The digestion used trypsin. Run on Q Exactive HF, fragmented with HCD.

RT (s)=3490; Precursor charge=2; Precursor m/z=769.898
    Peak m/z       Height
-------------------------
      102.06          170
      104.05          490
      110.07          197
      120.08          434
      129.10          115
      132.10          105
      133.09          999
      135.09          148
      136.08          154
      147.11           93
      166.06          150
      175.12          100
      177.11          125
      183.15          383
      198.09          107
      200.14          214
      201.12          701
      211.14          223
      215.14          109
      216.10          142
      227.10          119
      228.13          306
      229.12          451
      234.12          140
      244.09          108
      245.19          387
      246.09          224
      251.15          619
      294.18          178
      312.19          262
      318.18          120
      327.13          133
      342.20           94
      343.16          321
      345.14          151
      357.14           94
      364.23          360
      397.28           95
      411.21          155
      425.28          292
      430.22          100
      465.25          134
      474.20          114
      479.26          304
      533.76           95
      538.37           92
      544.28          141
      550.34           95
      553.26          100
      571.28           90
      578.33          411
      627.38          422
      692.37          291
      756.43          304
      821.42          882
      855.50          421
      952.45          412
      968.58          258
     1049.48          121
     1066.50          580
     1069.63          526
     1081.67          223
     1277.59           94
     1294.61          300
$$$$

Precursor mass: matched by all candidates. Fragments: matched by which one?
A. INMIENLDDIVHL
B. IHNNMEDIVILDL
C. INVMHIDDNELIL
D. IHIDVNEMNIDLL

IHIDVNEMNIDLL, labeled D. The matched b and y ions number 2 for A, 4 for B, 4 for C and 13 for D.

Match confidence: 0.99
Peak identities: {"imm E": 102.06, "imm M": 104.05, "imm H": 110.07, "y1": 132.10, "y2": 245.19, "b2": 251.15, "y3-H2O": 342.20, "VNE internal": 343.16, "b3": 364.23, "b7^2": 411.21, "HIDV internal": 465.25, "VNEM internal": 474.20, "b4": 479.26, "b9^2": 533.76, "a5": 550.34, "b5": 578.33, "b6": 692.37, "b7": 821.42, "b8": 952.45, "b9-NH3": 1049.48, "b9": 1066.50, "b11-NH3": 1277.59, "b11": 1294.61}